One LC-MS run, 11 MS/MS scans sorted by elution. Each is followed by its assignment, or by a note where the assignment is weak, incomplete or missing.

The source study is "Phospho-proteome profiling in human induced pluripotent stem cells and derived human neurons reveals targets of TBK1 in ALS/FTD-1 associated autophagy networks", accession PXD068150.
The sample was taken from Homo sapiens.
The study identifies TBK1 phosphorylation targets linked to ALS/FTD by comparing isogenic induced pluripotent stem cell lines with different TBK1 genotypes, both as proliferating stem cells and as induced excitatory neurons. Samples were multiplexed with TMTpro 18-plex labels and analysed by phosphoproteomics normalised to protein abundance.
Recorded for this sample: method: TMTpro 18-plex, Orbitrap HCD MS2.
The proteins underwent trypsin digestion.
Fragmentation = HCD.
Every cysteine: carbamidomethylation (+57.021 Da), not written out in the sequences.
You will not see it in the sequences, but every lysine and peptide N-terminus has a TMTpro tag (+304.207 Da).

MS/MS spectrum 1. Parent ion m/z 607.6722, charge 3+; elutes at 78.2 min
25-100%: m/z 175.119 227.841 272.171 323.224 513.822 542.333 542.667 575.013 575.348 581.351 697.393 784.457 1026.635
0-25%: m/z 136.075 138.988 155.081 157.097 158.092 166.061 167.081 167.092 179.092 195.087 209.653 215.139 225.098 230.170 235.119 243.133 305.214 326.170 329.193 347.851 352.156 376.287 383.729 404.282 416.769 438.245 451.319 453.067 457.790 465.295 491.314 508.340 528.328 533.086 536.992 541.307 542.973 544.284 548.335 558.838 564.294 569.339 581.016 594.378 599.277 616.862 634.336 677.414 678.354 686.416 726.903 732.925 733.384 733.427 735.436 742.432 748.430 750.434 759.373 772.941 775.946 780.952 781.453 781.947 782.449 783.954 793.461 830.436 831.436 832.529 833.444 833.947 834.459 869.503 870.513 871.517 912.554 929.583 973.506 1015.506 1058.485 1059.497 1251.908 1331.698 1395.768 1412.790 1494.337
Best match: VSHS(+79.97)PPPKQR (99%)
Elemental formula: C65[13C]14H132N19[15N]4O23P; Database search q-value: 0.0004
Marked peaks:
- 575.348: parent-98^3+ M+1
- 575.013: parent-98^3+
- 513.822: y6^2+
- 175.119: y1
- 697.393: b4-98
- 1026.635: y6
- 548.335: y7-98^2+
- 305.214: tag ion
- 404.282: b1
- 929.583: y5
- 491.314: b2
- 376.287: a1
- 465.295: y5^2+
- 912.554: y5-17
- 616.862: y8-98^2+
- 158.092: y1-17
- 416.769: y4^2+
- 832.529: y4

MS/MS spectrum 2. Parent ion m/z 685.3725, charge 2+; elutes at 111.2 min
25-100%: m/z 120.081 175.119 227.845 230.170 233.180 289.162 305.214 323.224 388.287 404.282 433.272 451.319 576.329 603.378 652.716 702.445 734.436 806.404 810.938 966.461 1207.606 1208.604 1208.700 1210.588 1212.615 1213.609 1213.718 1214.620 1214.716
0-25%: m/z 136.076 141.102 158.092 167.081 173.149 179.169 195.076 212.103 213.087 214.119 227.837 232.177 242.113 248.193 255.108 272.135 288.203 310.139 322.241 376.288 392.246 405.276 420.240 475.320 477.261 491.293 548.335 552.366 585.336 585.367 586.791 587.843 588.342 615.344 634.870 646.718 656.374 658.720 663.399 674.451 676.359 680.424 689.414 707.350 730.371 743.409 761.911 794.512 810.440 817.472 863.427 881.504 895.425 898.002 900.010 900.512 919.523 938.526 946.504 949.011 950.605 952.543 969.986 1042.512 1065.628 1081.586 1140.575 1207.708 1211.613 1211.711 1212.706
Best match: VASTAFAENR (99%)
Elemental formula: C53[13C]7H97N15[15N]2O19; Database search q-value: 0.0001
Marked peaks:
- 175.119: y1
- 305.214: tag ion
- 120.081: immonium F
- 966.461: y9
- 289.162: y2
- 404.282: b1
- 734.436: b5
- 272.135: y2-17
- 158.092: y1-17
- 881.504: b6
- 663.399: b4
- 376.288: a1
- 475.320: b2
- 707.350: y6
- 1081.586: b8
- 952.543: b7
- 895.425: y8

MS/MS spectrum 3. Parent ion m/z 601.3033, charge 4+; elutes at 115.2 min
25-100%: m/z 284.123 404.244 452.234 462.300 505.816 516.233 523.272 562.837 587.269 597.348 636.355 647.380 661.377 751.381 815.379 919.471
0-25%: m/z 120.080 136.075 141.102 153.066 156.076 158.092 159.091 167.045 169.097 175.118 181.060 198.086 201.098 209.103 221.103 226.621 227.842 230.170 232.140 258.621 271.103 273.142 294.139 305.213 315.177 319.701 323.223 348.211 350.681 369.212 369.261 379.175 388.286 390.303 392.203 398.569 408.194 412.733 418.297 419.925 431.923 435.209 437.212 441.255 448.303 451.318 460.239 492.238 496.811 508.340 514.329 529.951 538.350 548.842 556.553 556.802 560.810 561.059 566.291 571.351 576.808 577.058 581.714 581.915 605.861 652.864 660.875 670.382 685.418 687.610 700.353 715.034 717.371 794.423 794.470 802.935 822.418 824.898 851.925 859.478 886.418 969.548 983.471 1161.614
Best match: KWSNS(+79.97)QPADLAHM(+15.99)GR (95%)
Elemental formula: C88[13C]14H163N26[15N]4O32PS; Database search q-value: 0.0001
Marked peaks:
- 661.377: b6-98^2+
- 597.348: b5-98^2+
- 523.272: y5-64
- 751.381: y7-64
- 505.816: b3^2+
- 284.123: int PAD
- 462.300: b2^2+
- 919.471: y9-64
- 562.837: b4^2+
- 636.355: y6-64
- 587.269: y5
- 815.379: y7
- 452.234: y4-64
- 516.233: y4
- 305.213: tag ion
- 802.935: b9-98^2+
- 577.058: parent-98^4+ M+1
- 822.418: y8-64
- 492.238: y9^2+
- 369.261: b1^2+
- 576.808: parent-98^4+
- 315.177: y3-64
- 175.118: y1
- 232.140: y2
- 886.418: y8
- 983.471: y9
- 700.353: y6
- 141.102: int PA-28
- 851.925: b9^2+
- 226.621: y4-64^2+
- 379.175: y3
- 460.239: y9-64^2+
- 294.139: y5^2+
- 258.621: y4^2+
- 209.103: int AH
- 159.091: immonium W
- 496.811: b3-18^2+
- 169.097: int PA
- 408.194: y7^2+
- 158.092: y1-17
- 859.478: b10-98^2+
- 350.681: y6^2+
- 437.212: int DLAH

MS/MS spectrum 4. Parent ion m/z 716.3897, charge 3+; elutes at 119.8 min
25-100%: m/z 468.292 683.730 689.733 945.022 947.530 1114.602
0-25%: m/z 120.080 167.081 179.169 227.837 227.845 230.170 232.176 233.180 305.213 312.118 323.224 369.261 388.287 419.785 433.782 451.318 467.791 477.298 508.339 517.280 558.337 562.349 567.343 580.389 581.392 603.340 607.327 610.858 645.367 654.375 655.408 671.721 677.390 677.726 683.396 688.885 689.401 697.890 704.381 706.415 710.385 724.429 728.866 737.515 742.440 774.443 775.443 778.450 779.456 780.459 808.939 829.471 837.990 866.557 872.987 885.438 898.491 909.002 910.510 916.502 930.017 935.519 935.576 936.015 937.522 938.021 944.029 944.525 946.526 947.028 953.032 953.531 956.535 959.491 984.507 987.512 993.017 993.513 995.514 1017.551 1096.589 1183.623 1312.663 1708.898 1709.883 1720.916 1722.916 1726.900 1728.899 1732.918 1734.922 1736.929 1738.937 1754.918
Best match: KES(+79.97)PTSSSFGK (99%)
Elemental formula: C73[13C]21H155N16[15N]6O31P; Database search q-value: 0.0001
Marked peaks:
- 683.730: parent-98^3+
- 468.292: b3-98^2+
- 1114.602: y8
- 508.339: y2
- 829.471: y5
- 916.502: y6
- 655.408: y3
- 742.440: y4
- 305.213: tag ion
- 710.385: parent-18^3+
- 451.318: y1
- 935.576: b3-98
- 433.782: b2^2+
- 697.890: b8-98^2+
- 737.515: b1
- 369.261: b1^2+
- 1183.623: y9-98
- 1312.663: y10-98
- 607.327: b5-18^2+
- 120.080: immonium F
- 654.375: b7-98^2+
- 567.343: b5-98^2+
- 866.557: b2
- 1096.589: y8-18
- 610.858: b6-98^2+
- 1017.551: y7
- 517.280: b3^2+
- 898.491: y6-18
- 724.429: y4-18

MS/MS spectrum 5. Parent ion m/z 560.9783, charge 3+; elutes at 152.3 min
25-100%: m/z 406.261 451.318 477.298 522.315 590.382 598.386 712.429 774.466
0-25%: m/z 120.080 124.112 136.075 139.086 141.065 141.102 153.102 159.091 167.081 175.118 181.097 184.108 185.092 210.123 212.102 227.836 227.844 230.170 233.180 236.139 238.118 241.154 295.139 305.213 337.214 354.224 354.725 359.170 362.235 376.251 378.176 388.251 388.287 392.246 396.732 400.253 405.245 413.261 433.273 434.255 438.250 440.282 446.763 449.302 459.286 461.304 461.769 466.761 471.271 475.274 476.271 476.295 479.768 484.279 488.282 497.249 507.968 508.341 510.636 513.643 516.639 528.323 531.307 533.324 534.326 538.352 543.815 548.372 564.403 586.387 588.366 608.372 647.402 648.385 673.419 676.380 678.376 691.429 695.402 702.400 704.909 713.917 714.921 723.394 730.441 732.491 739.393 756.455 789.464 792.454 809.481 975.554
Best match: TAITT(+79.97)PNFK (98%)
Elemental formula: C61[13C]14H124N13[15N]4O23P; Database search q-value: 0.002
Marked peaks:
- 477.298: b2
- 451.318: y1
- 590.382: b3
- 598.386: y2
- 406.261: b1
- 712.429: y3
- 774.466: b5-98
- 212.102: int PN
- 305.213: tag ion
- 120.080: immonium F
- 695.402: y3-17
- 691.429: b4
- 405.245: y4^2+
- 449.302: a2
- 673.419: b4-18
- 528.323: parent-98^3+
- 809.481: y4
- 396.732: y4-17^2+
- 459.286: b2-18
- 792.454: y4-17
- 446.763: y5-98^2+
- 184.108: int PN-28
- 359.170: int PNF

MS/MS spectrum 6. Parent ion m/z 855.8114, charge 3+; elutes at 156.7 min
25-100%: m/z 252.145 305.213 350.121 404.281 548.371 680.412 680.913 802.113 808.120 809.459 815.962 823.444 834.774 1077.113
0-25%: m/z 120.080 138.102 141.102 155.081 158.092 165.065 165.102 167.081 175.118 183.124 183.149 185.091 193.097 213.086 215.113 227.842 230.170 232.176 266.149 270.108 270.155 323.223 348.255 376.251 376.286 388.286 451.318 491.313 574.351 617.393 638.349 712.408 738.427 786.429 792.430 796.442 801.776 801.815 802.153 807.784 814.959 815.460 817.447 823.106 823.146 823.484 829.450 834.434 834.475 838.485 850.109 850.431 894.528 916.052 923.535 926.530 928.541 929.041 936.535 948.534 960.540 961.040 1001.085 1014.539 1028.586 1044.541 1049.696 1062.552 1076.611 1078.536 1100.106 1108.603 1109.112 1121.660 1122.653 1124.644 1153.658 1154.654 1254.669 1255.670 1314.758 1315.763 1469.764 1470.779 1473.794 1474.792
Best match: VSM(+15.99)PDVELNLKS(+79.97)PK (90%)
Elemental formula: C92[13C]21H193N20[15N]6O35PS; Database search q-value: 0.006
Marked peaks:
- 548.371: y2
- 305.213: tag ion
- 404.281: b1
- 451.318: y1
- 376.286: a1
- 491.313: b2
- 638.349: b3
- 786.429: b5-64
- 617.393: y3-98
- 574.351: b3-64
- 850.431: b5
- 960.540: b12-98^2+
- 1014.539: b7-64
- 823.146: parent-98^3+
- 1049.696: y4-98
- 1078.536: b7
- 834.475: parent-64^3+

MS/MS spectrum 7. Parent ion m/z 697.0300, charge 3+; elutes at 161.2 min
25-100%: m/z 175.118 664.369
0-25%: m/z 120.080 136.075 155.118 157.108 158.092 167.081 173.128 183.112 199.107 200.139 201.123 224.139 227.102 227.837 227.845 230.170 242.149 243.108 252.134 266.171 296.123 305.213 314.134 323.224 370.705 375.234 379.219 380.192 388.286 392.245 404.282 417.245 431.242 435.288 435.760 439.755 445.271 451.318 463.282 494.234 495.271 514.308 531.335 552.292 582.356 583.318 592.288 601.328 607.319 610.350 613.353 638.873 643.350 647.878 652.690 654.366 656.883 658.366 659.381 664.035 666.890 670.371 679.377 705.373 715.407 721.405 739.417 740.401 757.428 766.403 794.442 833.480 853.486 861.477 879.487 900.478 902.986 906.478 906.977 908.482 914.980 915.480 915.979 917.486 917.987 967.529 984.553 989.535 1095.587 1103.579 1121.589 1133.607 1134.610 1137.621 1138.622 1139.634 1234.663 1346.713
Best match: SAFSS(+79.97)LQNIPESLRR (60%); or SAFS(+79.97)SLQNIPESLRR (40%)
The doubt is over which residue is modified.
Marked peaks (first sequence):
- 664.369: parent-98^3+
- 175.118: y1
- 610.350: b3
- 757.428: y6
- 740.401: y6-17
- 120.080: immonium F
- 463.282: b2
- 379.219: y6^2+
- 766.403: b5-98
- 583.318: int PESLR
- 305.213: tag ion
- 392.245: b1
- 266.171: y4^2+
- 582.356: a3
- 227.102: int PE
- 879.487: b6-98
- 967.529: y8-17
- 314.134: int PES
- 613.353: y10^2+
- 514.308: y4-17
- 984.553: y8
- 739.417: y6-18
- 158.092: y1-17
- 243.108: int QN
- 643.350: y5-17
- 199.107: int PE-28
- 531.335: y4
- 1095.587: y9-17
- 435.288: a2
- 1121.589: b8-98
- 435.760: y7^2+
- 183.112: int SL-18
- 201.123: int SL
- 370.705: y6-17^2+
- 173.128: int SL-28
- 679.377: b4-18
- 1234.663: b9-98
- 242.149: int LQ
- 445.271: b2-18
- 296.123: int PES-18
- 853.486: y7-17
- 157.108: y1-18

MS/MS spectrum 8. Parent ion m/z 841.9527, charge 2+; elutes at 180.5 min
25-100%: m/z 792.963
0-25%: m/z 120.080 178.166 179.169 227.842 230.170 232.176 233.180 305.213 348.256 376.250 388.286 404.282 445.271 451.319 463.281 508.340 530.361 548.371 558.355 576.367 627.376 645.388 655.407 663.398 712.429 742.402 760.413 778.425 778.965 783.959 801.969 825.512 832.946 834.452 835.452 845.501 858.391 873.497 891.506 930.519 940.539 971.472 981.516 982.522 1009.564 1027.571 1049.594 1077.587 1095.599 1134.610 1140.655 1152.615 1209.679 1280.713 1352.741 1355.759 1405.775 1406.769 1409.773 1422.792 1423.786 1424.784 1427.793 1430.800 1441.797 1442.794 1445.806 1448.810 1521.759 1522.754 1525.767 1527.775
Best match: AS(+79.97)LSDIGFGK (85%); or ASLS(+79.97)DIGFGK (15%)
The doubt is over which residue is modified.
Elemental formula: C60[13C]14H122N13[15N]4O24P; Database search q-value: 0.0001
Marked peaks (first sequence):
- 792.963: parent-98^2+
- 760.413: b5-98
- 712.429: y4
- 825.512: y5
- 508.340: y2
- 445.271: b2-98
- 376.250: b1
- 558.355: b3-98
- 305.213: tag ion
- 1027.571: y7
- 451.319: y1
- 120.080: immonium F
- 873.497: b6-98
- 655.407: y3
- 858.391: b5
- 1140.655: y8
- 940.539: y6
- 930.519: b7-98
- 1209.679: y9-98
- 1077.587: b8-98
- 348.256: a1
- 832.946: parent-18^2+
- 645.388: b4-98
- 1134.610: b9-98
- 971.472: b6
- 1009.564: y7-18

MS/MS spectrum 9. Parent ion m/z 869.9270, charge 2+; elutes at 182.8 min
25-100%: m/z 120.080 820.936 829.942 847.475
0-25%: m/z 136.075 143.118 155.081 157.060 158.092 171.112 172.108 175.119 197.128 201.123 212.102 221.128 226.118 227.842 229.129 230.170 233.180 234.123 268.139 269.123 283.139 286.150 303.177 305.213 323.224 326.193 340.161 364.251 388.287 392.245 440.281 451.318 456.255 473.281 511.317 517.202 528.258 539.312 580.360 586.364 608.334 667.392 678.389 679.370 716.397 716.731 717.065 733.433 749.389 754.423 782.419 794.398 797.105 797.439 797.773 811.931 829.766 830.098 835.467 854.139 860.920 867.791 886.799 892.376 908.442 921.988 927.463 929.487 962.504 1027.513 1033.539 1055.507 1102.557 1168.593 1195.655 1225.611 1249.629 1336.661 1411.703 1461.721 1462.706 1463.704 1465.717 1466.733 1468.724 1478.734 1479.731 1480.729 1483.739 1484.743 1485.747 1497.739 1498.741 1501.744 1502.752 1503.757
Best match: SFS(+79.97)ADNFIGIQR (99%)
Elemental formula: C68[13C]7H117N18[15N]2O25P; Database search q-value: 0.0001
Marked peaks:
- 820.936: parent-98^2+
- 847.475: y7
- 120.080: immonium F
- 175.119: y1
- 794.398: b5-98
- 1033.539: y9
- 305.213: tag ion
- 473.281: y4
- 608.334: b3-98
- 286.150: y2-17
- 908.442: b6-98
- 392.245: b1
- 1249.629: y11-98
- 733.433: y6
- 962.504: y8
- 1102.557: y10-98
- 1055.507: b7-98
- 860.920: parent-18^2+
- 158.092: y1-17
- 303.177: y2
- 586.364: y5
- 1225.611: b9-98
- 892.376: b5
- 143.118: int IG-28
- 539.312: b2
- 1168.593: b8-98
- 364.251: a1
- 456.255: y4-17
- 511.317: a2
- 679.370: b4-98
- 171.112: int IG

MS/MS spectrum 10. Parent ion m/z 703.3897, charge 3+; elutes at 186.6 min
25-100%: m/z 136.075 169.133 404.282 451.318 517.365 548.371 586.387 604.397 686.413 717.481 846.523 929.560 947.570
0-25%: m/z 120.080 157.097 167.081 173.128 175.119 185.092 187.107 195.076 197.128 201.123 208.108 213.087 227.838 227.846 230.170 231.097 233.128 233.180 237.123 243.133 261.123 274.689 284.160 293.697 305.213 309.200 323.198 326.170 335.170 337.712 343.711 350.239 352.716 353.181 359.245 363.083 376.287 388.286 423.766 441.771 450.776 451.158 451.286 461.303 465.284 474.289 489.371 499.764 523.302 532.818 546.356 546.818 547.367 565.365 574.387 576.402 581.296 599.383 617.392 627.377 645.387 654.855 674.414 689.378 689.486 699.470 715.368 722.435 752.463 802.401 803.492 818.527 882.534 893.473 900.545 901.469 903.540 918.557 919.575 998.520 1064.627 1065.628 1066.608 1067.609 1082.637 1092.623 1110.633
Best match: VLSLETYPVSS(+79.97)PK (99%)
Elemental formula: C81[13C]14H157N16[15N]4O30P; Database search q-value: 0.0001
Marked peaks:
- 136.075: immonium Y
- 548.371: y2
- 604.397: b3
- 169.133: int PV-28
- 929.560: b6-18
- 846.523: b5
- 404.282: b1
- 717.481: b4
- 947.570: b6
- 451.318: y1
- 517.365: b2
- 586.387: b3-18
- 499.764: y6^2+
- 197.128: int PV
- 1092.623: b7-18
- 305.213: tag ion
- 352.716: y4-98^2+
- 376.287: a1
- 617.392: y3-98
- 699.470: b4-18
- 1110.633: b7
- 802.401: y4
- 998.520: y6
- 900.545: y6-98
- 213.087: int ET-18
- 274.689: y2^2+
- 1082.637: a7
- 284.160: int PVS
- 689.486: a4
- 309.200: y3-98^2+
- 576.402: a3
- 261.123: int YP
- 818.527: a5
- 715.368: y3
- 919.575: a6
- 173.128: int LS-28
- 243.133: int LE
- 489.371: a2
- 231.097: int ET
- 803.492: y5-98
- 901.469: y5
- 450.776: y6-98^2+
- 581.296: y7^2+
- 233.128: int YP-28
- 187.107: int VS
- 201.123: int LS
- 451.158: int PVSS(+79.97)

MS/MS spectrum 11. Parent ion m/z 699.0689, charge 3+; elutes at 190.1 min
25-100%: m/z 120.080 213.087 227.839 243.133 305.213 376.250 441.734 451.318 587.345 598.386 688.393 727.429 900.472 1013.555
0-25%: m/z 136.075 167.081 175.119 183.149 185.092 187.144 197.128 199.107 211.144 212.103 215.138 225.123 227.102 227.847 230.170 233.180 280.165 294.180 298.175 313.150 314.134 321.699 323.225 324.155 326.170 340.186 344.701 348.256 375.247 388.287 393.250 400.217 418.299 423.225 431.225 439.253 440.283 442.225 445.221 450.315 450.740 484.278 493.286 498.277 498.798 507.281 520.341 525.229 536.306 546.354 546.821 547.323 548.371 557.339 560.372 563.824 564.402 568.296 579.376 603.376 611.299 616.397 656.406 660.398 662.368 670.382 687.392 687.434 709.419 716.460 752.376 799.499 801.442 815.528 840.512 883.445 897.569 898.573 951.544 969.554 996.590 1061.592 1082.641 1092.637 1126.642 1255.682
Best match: APNTPDILEIEFK (99%)
Elemental formula: C84[13C]14H157N17[15N]4O28; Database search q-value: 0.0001
Marked peaks:
- 451.318: y1
- 688.393: b4
- 900.472: b6
- 598.386: y2
- 376.250: b1
- 213.087: int PD
- 727.429: y3
- 587.345: b3
- 120.080: immonium F
- 1013.555: b7
- 305.213: tag ion
- 243.133: int LE
- 840.512: y4
- 326.170: int PDI
- 215.138: int LE-28
- 670.382: b4-18
- 969.554: y5
- 709.419: y3-18
- 212.103: int PN
- 660.398: a4
- 951.544: y5-18
- 1255.682: b9
- 1126.642: b8
- 439.253: int PDIL
- 185.092: int PD-28
- 348.256: a1
- 314.134: int TPD
- 525.229: int PNTPD
- 313.150: int PNT
- 568.296: int PDILE
- 1082.641: y6
- 883.445: b6-17
- 225.123: int LE-18
- 199.107: int TP